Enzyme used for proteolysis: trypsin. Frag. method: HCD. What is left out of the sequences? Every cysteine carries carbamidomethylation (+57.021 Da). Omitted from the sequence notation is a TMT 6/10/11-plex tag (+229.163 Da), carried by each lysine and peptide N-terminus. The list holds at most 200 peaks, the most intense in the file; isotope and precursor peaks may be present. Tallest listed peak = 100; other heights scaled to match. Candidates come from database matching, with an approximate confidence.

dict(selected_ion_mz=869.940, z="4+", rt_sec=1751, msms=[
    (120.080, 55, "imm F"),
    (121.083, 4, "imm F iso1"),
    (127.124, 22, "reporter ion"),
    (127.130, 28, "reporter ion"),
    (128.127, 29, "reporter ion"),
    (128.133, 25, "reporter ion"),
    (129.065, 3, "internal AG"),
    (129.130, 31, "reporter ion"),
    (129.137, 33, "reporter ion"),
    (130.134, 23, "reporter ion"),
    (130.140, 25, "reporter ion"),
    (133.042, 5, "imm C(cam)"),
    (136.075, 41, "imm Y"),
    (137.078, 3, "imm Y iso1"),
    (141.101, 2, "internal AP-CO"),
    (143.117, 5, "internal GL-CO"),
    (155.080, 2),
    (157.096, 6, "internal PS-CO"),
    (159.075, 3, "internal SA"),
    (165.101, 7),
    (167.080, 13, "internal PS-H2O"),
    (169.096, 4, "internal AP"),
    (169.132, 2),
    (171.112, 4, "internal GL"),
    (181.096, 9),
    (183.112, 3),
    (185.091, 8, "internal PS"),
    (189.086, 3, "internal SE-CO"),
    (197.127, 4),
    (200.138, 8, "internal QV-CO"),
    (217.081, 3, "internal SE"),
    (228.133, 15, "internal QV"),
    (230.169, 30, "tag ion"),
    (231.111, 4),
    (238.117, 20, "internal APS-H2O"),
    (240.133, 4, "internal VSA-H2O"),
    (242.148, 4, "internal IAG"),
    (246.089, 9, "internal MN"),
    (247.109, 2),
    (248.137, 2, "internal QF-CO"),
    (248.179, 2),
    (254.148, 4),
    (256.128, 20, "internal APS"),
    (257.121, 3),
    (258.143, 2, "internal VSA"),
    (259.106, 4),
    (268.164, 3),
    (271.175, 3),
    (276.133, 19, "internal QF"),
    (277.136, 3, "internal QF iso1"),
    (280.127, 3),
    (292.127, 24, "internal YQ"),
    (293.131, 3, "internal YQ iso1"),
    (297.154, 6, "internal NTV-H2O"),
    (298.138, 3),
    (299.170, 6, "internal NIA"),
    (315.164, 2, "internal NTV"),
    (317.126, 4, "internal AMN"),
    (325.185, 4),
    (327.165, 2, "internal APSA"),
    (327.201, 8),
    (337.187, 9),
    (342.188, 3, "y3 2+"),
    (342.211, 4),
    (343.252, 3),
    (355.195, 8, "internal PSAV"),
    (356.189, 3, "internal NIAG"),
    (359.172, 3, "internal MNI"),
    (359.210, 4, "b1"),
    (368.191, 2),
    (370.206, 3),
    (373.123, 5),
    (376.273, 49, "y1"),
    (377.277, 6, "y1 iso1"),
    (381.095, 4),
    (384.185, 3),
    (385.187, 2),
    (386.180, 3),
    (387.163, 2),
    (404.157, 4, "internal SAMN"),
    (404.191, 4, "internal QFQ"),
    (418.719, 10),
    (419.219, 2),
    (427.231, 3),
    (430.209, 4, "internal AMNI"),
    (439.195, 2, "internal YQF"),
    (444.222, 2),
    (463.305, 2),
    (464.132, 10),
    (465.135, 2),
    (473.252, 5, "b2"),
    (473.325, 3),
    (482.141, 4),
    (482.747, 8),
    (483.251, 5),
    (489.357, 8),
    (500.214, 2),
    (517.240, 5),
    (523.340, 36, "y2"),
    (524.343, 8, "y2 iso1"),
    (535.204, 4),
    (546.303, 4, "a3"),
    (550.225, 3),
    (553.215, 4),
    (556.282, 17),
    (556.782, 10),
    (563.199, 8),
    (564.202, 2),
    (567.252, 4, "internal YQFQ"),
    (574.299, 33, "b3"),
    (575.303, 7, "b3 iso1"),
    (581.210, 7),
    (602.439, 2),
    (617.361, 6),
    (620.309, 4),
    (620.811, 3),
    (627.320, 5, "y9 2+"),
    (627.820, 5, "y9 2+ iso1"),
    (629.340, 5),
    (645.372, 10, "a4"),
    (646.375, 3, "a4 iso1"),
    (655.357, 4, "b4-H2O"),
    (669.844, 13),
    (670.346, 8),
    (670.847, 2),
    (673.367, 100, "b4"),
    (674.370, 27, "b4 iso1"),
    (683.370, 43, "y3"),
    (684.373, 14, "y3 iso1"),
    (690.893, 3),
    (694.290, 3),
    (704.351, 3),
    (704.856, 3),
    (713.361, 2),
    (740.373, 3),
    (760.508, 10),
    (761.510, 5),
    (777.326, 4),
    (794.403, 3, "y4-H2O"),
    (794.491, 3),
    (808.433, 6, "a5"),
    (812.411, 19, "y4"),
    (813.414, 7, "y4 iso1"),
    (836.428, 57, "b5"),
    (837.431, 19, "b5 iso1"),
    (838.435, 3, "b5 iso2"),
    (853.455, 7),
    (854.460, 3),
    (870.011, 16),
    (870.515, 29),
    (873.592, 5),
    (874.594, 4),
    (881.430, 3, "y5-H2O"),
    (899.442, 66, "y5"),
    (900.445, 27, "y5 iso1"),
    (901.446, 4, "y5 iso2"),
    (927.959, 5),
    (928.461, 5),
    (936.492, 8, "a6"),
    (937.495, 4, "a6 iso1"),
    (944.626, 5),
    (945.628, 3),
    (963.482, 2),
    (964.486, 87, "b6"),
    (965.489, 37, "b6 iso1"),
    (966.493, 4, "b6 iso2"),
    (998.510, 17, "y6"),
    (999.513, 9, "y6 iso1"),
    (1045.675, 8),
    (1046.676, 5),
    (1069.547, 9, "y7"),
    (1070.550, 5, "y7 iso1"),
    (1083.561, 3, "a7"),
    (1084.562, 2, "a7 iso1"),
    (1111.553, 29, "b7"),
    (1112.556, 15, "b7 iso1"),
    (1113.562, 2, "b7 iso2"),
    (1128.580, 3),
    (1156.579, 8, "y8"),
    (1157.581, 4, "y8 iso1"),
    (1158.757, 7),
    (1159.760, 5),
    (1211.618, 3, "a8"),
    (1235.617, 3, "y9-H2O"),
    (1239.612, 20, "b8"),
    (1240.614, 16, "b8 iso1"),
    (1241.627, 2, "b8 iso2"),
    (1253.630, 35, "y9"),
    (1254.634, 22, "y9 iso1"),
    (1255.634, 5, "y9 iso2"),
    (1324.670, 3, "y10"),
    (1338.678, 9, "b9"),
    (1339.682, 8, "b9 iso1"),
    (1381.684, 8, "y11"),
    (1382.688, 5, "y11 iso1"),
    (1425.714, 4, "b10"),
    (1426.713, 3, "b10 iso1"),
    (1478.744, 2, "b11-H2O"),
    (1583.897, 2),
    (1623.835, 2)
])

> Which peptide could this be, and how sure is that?
1) ENTVYQFQVSAMNIAGLGAPSAVSECFK [99%]

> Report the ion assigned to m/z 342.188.
The m/z 342.188 peak is y3 2+, meaning the last 3 residues (CFK), charge 2+.

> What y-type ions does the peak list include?
y1, y2, y3, y4, y5, y6, y7, y8, y9, y10 and y11.

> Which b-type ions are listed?
b1, b2, b3, b4, b5, b6, b7, b8, b9 and b10.